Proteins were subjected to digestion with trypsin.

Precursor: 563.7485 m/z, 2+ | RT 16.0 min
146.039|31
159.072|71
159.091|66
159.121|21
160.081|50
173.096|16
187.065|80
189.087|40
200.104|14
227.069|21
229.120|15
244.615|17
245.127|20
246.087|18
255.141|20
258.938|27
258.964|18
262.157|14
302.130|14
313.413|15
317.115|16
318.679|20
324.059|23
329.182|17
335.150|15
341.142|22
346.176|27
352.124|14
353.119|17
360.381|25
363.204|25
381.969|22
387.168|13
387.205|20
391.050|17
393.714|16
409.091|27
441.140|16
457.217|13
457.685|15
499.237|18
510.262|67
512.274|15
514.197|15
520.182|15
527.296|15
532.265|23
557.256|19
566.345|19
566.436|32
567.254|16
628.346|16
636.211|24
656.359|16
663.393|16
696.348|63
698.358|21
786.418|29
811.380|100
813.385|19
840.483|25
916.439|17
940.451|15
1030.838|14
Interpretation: DAEDWFTSR (firm)
Elemental formula: C49H67N13O18
Calculated monoisotopic mass: 1125.4727 Da
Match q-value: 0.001
Residues whose order the peaks leave open: D1-A2, S8-R9
Ions assigned: a2 at 159.072, imm. W at 159.091, b2 at 187.065, y2-17 at 245.127, y2 at 262.157, y3-17 at 346.176, y3 at 363.204, y4 at 510.262, y5 at 696.348, y6 at 811.380, y7 at 940.451